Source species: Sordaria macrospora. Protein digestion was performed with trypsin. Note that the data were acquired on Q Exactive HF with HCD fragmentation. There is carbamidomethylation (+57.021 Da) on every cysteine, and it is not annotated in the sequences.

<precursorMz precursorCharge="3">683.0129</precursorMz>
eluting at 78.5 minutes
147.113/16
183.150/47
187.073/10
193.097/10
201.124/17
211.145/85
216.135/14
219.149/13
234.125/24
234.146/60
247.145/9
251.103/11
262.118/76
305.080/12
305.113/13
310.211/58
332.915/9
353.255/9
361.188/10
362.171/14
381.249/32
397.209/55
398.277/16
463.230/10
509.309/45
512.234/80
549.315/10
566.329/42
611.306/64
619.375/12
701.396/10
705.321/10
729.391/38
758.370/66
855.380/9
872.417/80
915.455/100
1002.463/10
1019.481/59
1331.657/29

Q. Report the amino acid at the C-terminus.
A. Residue: lysine (K).

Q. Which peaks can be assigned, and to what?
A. b9 915.455, b2 211.145, y4 512.234, y7 872.417, internal FN 262.118, y6 758.370, y5 611.306, y2 234.146, y8 1019.481, b3 310.211, y3 397.209, a2 183.150, b5 509.309, b6 566.329, b7 729.391, b4 381.249, internal FN-CO 234.125, y1 147.113, internal FVD 362.171, y2-H2O 216.135, internal FV-CO 219.149, internal YS 251.103, internal NFV 361.188, y8-NH3 1002.463, a7 701.396, y7-NH3 855.380, a4 353.255, internal FV 247.145

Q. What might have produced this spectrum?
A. PLVAQGYADLFNFVDYSK (confident, 99%)

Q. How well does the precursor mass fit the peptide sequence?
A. m/z (calc) = 683.0106; error = +3.4 ppm.

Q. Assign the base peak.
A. Ion: b9. m/z: 915.455. Corresponds to the first 9 residues (PLVAQGYAD), charge 1+.

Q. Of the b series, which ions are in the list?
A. b2, b3, b4, b5, b6, b7 and b9.

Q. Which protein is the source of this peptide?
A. Phosphatidyl-N-methylethanolamine N-methyltransferase (SMACR_03850, A0A8S8ZFK0), residues 2 to 19.